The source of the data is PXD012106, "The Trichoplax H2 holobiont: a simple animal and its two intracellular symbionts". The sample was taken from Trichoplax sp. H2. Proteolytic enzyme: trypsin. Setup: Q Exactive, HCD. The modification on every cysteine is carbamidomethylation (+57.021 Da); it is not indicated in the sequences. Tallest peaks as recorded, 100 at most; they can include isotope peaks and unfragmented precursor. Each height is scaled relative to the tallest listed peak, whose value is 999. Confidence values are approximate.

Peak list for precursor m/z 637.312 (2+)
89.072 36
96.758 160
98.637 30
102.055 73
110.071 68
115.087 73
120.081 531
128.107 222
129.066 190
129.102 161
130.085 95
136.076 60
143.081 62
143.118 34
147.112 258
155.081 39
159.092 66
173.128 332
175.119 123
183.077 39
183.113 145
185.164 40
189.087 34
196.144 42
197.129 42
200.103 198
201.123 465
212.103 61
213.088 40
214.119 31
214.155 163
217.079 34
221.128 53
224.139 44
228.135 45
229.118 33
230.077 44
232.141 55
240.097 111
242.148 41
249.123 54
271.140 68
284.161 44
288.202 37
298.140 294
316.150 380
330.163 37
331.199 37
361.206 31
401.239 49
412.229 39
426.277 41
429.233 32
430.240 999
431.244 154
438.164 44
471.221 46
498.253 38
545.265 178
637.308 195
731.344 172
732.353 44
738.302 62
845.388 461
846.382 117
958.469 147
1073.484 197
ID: VTDINWDPTGR [99%]
Mods: none; Molecular formula: C55H84N16O19; Monoisotopic mass: 1272.6099 Da; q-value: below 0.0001; From protein: Eukaryotic translation initiation factor 3 subunit B (TRIADDRAFT_21889, B3RPX9); Residues whose order the peaks leave open: V1-T2, P8-T9
Fragment annotation:
y1 175.119
y2 232.141
y4 430.240
y5 545.265
y6 731.344
y7 845.388
y8 958.469
b2 201.123
b3 316.150
b4 429.233
y4-18 412.229
y8-17^2+ 471.221
b2-18 183.113
b3-18 298.140
a2 173.128
a4 401.239
precursor^2+ 637.308
int(TD-28) 189.087
int(DP) 213.088
int(TD) 217.079
int(IN) 228.135
int(DI) 229.118
int(TDI) 330.163
Imm-W 159.092
y4 iso1 431.244
y6 iso1 732.353